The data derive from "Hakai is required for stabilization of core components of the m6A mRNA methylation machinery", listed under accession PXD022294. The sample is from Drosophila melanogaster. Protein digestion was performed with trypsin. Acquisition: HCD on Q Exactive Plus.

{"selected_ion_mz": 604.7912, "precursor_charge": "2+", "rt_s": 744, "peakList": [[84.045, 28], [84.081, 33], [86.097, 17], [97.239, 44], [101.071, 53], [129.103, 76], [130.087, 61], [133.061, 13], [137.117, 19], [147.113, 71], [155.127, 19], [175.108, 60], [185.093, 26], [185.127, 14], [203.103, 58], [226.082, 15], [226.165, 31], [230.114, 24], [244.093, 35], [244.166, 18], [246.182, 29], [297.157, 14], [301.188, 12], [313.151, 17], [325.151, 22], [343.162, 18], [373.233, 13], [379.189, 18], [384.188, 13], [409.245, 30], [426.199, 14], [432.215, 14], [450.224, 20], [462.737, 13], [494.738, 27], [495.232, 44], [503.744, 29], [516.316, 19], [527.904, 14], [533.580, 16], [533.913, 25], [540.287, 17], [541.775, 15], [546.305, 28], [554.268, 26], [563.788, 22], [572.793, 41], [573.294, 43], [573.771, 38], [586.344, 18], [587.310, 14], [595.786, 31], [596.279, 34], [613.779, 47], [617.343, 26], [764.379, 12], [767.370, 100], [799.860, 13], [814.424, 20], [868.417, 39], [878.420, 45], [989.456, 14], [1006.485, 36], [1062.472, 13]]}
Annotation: y1 (147.11); y2 (246.18); y3 (409.25); y4 (546.31); y5 (617.34); y6 (764.38); y7 (878.42); y8 (1006.49); y8(2+) (503.74); y9(2+) (554.27); b2 (203.10); b9 (1062.47); y1-H2O (129.10); y1-NH3 (130.09); y7-CH4SO (814.42); y8-NH3 (989.46); y8-NH3(2+) (495.23); b2-H2O (185.09); b3-H2O (313.15); a2 (175.11); precursor-CH4SO(2+) (572.79); precursor-H2O(2+) (595.79); precursor-NH3(2+) (596.28); imm. Q-NH3 (84.05); imm. K-NH3 (84.08); imm. Q (101.07); precursor-CH4SO(2+)+i (573.29)
Ranking: {"TTQNM(+15.99)AHYVK": "firm"}
Precursor error: +1.9 ppm | Matched intensity: 54% | Bonds covered: 9 of 9 | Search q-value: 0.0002 | Precursor neutral mass: 1207.568 Da